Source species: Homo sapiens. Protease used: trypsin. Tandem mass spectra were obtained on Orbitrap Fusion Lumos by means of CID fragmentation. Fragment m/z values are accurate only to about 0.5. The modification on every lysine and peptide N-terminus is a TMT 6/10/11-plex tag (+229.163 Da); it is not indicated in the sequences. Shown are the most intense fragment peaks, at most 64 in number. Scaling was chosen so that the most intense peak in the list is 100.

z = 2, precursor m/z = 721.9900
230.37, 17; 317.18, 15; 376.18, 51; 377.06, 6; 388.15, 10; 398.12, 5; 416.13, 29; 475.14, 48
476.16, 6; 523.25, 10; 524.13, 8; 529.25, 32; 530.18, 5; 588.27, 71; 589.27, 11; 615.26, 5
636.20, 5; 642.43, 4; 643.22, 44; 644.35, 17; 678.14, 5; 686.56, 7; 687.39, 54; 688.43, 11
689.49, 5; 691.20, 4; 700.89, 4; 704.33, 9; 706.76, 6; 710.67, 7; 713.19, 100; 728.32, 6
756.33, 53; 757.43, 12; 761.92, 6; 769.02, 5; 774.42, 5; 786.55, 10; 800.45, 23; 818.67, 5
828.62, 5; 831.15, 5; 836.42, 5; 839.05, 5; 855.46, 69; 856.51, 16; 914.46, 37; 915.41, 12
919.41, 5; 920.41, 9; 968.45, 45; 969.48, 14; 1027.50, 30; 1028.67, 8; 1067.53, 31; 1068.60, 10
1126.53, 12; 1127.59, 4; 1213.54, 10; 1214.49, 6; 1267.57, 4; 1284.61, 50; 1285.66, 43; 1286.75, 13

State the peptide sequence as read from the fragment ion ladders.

The 2+ precursor at m/z 721.9900 corresponds to a neutral mass of 1441.965 Da.

y ions: C-terminus first, starting mass water plus a proton (19.018):
y1 376.18: +357.16 = K(+229.16)
y2 475.14: +98.96 = V
y3 588.27: +113.13 = L/I
y4 687.39: +99.12 = V
y5 800.45: +113.06 = L/I
y6 914.46: +114.01 = N
y7 1027.50: +113.04 = L/I
y8 1126.53: +99.03 = V
Difference between MH+ and the last y ion: 316.44 = S with the terminal +229.16

From the N-terminus, the b series, with one proton (1.007) as its origin:
b1 317.18: +316.17 = S with the terminal +229.16
b2 416.13: +98.95 = V
b3 529.25: +113.12 = L/I
b4 643.22: +113.97 = N
b5 756.33: +113.11 = L/I
b6 855.46: +99.13 = V
b7 968.45: +112.99 = L/I
b8 1067.53: +99.08 = V
From the last b ion up to MH+ less water: 357.43 = K(+229.16)

Answer: the peptide is SVLNLVIVK, with calculated mass 1441.964 Da. These steps cannot tell L from I.

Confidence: 0.99
Ion assignments: [(376.18, "y1"), (475.14, "y2"), (588.27, "y3"), (687.39, "y4"), (800.45, "y5"), (914.46, "y6"), (1027.50, "y7"), (1126.53, "y8"), (317.18, "b1"), (416.13, "b2"), (529.25, "b3"), (643.22, "b4"), (756.33, "b5"), (855.46, "b6"), (968.45, "b7"), (1067.53, "b8"), (398.12, "b2-H2O"), (388.15, "a2"), (615.26, "a4"), (728.32, "a5"), (713.19, "parent-H2O²⁺"), (377.06, "y1 iso1"), (476.16, "y2 iso1"), (530.18, "b3 iso1"), (589.27, "y3 iso1"), (644.35, "b4 iso1"), (688.43, "y4 iso1"), (757.43, "b5 iso1"), (856.51, "b6 iso1"), (915.41, "y6 iso1"), (969.48, "b7 iso1"), (1028.67, "y7 iso1"), (1068.60, "b8 iso1"), (1127.59, "y8 iso1")]